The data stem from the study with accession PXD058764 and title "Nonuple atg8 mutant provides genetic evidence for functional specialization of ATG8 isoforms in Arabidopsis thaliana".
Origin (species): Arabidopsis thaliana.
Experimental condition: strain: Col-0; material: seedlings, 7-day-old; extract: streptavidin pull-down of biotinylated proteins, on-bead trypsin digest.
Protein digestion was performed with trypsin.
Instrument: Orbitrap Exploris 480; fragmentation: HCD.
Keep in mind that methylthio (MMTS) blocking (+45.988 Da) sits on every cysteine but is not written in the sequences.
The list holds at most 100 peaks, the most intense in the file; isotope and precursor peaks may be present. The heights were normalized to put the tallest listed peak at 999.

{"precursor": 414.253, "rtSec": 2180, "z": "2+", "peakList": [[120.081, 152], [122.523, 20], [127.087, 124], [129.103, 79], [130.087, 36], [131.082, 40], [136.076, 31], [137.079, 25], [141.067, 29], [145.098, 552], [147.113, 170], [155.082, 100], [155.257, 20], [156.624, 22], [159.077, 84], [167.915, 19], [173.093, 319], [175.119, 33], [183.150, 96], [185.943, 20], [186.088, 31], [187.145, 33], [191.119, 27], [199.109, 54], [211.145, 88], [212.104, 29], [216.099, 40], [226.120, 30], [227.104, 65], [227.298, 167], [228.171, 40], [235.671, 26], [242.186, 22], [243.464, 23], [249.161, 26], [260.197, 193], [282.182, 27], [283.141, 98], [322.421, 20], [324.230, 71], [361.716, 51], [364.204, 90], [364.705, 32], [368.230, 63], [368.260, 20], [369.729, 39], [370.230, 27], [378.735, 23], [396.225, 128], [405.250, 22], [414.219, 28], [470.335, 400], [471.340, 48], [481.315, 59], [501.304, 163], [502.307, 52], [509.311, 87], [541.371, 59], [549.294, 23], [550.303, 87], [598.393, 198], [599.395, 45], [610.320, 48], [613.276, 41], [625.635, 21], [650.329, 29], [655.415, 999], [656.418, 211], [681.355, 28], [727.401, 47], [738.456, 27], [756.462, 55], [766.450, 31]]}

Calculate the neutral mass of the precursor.
The calculation (m/z − 1.00728) × 2 returns 826.491 Da.

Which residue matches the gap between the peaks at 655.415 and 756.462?
The gap comes to 101.047. The residue that fits is threonine (T), residue mass 101.048.

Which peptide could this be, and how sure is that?
ATGGAPILK
Confidence in the match: very high
Competing matches: none

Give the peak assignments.
129.103 y1-H2O
130.087 y1-NH3
131.082 int(TG-CO)
141.067 int(TG-H2O)
145.098 a2
147.113 y1
155.082 b2-H2O
159.077 int(TG)
173.093 b2
183.150 int(PI-CO)
186.088 int(GGA)
211.145 int(PI)
212.104 b3-H2O
216.099 int(TGG)
226.120 int(GAP)
235.671 y4++
242.186 y2-H2O
260.197 y2
282.182 int(API)
283.141 int(GGAP)
324.230 int(PIL)
369.729 y8-H2O++
370.230 y8-H2O++ iso1
378.735 y8++
405.250 precursor-H2O++
470.335 y4
471.340 y4 iso1
541.371 y5
550.303 b7-H2O
598.393 y6
599.395 y6 iso1
655.415 y7
656.418 y7 iso1
738.456 y8-H2O
756.462 y8

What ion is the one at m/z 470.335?
m/z 470.335 represents y4, namely the last 4 residues (PILK), charge 1+.

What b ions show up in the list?
b2.

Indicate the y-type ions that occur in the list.
y1, y2, y4, y5, y6, y7 and y8.

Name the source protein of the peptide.
Ubiquitin-like protein ATG12A (ATG12A, Q8S924), residues 20 to 28 (shared; other genes: 3).